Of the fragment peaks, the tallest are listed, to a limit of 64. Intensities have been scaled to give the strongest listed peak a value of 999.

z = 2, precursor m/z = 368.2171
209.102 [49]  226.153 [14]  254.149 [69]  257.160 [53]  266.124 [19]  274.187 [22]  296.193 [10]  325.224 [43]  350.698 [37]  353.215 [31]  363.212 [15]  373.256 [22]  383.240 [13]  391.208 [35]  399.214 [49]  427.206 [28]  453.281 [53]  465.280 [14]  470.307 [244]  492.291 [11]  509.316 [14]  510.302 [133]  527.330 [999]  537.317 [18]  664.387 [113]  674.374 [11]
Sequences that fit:
* AHGPVVR	99%
Modified residues: none
Chemical formula: C32H54N12O8
Calculated mass: 734.4188 Da
Precursor error: +1.2 ppm
Bonds covered: 5 of 6
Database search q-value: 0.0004
Measured neutral mass: 734.420 Da
Order taken from the database: V6-R7
Fragment matches: y5 527.330; y4 470.307; y5-NH3 510.302; y6 664.387; internal GPV 254.149; y4-NH3 453.281; y2-NH3 257.160; b2 209.102; internal HGPV 391.208; internal GPVV 353.215; y2 274.187; y3 373.256; b3 266.124

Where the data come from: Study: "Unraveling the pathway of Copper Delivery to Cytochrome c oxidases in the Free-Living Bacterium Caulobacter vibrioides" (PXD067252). The material is from Caulobacter vibrioides NA1000. Experimental condition: strain: NA1000; material: whole cells. Protein digestion was performed with trypsin. MS instrument: timsTOF Pro.